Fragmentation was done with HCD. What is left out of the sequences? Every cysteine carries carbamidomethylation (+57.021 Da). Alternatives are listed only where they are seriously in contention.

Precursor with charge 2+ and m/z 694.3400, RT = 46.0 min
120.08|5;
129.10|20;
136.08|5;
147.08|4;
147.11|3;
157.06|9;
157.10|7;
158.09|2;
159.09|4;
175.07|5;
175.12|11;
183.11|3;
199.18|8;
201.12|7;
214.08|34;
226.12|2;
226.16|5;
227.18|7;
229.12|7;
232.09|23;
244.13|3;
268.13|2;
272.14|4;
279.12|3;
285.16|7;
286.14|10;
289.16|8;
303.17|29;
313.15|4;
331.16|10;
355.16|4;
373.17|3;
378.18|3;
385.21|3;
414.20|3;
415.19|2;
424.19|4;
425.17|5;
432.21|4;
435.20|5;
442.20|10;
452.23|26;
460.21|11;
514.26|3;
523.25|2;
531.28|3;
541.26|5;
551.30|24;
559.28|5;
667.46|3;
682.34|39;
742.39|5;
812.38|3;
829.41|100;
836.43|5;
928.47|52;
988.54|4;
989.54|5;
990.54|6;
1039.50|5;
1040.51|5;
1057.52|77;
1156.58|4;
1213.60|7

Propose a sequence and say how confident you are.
{"SSGVEVFMVYNR": "99%"}

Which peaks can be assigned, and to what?
120.08: imm. F, 129.10: internal GV-CO, 136.08: imm. Y, 147.08: a2, 157.06: b2-H2O, 157.10: internal GV, 158.09: y1-NH3, 175.07: b2, 175.12: y1, 201.12: internal VE-CO, 214.08: b3-H2O, 226.12: internal SGV-H2O, 229.12: internal VE, 232.09: b3, 244.13: internal SGV, 268.13: internal GVE-H2O, 272.14: y2-NH3, 279.12: internal FM, 286.14: internal GVE, 289.16: y2, 303.17: a4, 313.15: b4-H2O, 331.16: b4, 373.17: internal SGVE, 378.18: internal VFM, 385.21: internal GVEV, 432.21: a5, 435.20: y3-NH3, 442.20: b5-H2O, 452.23: y3, 460.21: b5, 531.28: a6, 541.26: b6-H2O, 551.30: y4, 559.28: b6, 682.34: y5, 812.38: y6-NH3, 829.41: y6, 928.47: y7, 1039.50: y8-H2O, 1040.51: y8-H2O+i, 1057.52: y8, 1156.58: y9, 1213.60: y10